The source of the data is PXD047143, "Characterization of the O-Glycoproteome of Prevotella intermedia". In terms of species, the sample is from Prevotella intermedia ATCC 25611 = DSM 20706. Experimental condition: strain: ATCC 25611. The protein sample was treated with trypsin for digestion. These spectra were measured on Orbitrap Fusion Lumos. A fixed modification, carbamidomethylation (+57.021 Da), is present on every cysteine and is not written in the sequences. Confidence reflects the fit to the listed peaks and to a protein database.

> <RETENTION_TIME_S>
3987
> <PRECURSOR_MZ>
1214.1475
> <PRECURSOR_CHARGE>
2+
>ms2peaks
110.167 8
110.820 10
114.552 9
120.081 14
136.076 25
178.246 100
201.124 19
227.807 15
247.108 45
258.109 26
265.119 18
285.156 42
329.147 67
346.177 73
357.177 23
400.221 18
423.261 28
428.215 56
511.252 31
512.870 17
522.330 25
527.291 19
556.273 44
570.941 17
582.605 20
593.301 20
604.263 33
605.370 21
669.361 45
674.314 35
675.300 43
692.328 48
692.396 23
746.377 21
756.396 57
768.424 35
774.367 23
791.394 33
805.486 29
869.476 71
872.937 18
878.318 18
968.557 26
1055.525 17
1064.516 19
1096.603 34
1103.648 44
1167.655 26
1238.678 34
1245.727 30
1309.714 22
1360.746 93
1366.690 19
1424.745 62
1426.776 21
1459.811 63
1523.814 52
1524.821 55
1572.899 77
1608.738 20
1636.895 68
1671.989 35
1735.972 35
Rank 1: YTVENALVIDAAAQVLSM(ox)VYLK
Estimated confidence: 0.55
Alternatives: YTVENAVLIDAAAQVLSM(ox)VYLK (prob. 0.15); something unlisted (prob. 0.30)
The order of two neighbouring residues is in doubt.
Observed mass: 2426.280 Da
Annotated peaks (best match): 136.076: Y immonium; 247.108: b2-H2O; 258.109: internal DAA; 265.119: b2; 329.147: internal DAAA; 346.177: b3-H2O; 423.261: y3; 428.215: internal ENAL; 522.330: y4; 669.361: y5; 692.396: y6-CH4SO; 756.396: y6; 774.367: b7-NH3; 791.394: b7; 805.486: y7-CH4SO; 869.476: y7; 968.557: y8; 1096.603: y9; 1103.648: y10-CH4SO; 1167.655: y10; 1238.678: y11; 1245.727: y12-CH4SO; 1309.714: y12; 1360.746: y13-CH4SO; 1424.745: y13; 1572.899: y15-CH4SO; 1636.895: y15